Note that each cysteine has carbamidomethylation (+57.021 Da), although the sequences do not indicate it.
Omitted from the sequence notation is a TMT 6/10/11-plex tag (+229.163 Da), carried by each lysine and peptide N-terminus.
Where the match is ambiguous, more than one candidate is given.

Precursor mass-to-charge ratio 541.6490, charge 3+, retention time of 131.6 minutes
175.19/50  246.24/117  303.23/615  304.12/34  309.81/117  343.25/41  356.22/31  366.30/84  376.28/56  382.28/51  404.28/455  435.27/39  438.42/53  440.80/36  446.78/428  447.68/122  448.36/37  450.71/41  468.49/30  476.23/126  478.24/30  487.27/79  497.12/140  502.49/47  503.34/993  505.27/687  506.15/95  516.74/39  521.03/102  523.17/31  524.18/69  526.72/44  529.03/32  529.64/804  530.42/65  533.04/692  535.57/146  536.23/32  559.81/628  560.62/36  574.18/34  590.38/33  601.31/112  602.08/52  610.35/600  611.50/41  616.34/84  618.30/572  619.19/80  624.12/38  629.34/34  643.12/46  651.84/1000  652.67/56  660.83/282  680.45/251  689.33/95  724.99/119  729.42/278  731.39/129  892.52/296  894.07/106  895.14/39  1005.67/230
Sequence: IDASLYLITTGAR, 99%
Elemental formula: C70[13C]4H124N17[15N]O22 | Intensity explained: 71% | Bond coverage: 10 of 12 | Protein: 40S ribosomal protein S5-2 (PAPYR_2054, A0ABQ8UT22) | Position in protein: 136-148 | Neutral mass: 1621.925 Da | Order not shown by the fragments: D2-S4
Matched peaks:
175.19/50 [y1]  246.24/117 [y2]  303.23/615 [y3]  304.12/34 [unknown]  309.81/117 [y6++]  343.25/41 [b1]  356.22/31 [unknown]  366.30/84 [y7++]  376.28/56 [unknown]  382.28/51 [unknown]  404.28/455 [y4]  435.27/39 [unknown]  438.42/53 [unknown]  440.80/36 [unknown]  446.78/428 [b6++]  447.68/122 [unknown]  448.36/37 [unknown]  450.71/41 [unknown]  468.49/30 [unknown]  476.23/126 [unknown]  478.24/30 [unknown]  487.27/79 [y5-H2O]  497.12/140 [unknown]  502.49/47 [unknown]  503.34/993 [b7++]  505.27/687 [y5]  506.15/95 [y5 iso1]  516.74/39 [unknown]  521.03/102 [unknown]  523.17/31 [unknown]  524.18/69 [unknown]  526.72/44 [unknown]  529.03/32 [unknown]  529.64/804 [unknown]  530.42/65 [unknown]  533.04/692 [unknown]  535.57/146 [unknown]  536.23/32 [unknown]  559.81/628 [b8++]  560.62/36 [unknown]  574.18/34 [unknown]  590.38/33 [unknown]  601.31/112 [b9-H2O++ or y6-NH3]  602.08/52 [unknown]  610.35/600 [b9++]  611.50/41 [unknown]  616.34/84 [b4]  618.30/572 [y6]  619.19/80 [y6 iso1]  624.12/38 [unknown]  629.34/34 [unknown]  643.12/46 [unknown]  651.84/1000 [b10-H2O++]  652.67/56 [unknown]  660.83/282 [b10++]  680.45/251 [b11-H2O++]  689.33/95 [b11++]  724.99/119 [b12++]  729.42/278 [b5]  731.39/129 [y7]  892.52/296 [b6]  894.07/106 [unknown]  895.14/39 [unknown]  1005.67/230 [b7]

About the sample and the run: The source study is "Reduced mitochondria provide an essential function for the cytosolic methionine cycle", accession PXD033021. Material from Paratrimastix pyriformis was analysed. Conditions of this sample: material: cells; tmt channels: differential centrifugation subcellular fractions (LOPIT). Proteolysis was carried out with trypsin. The fragmentation method was CID, and the measurements were made on Orbitrap Fusion. Expect fragment mass errors of up to 0.5 m/z.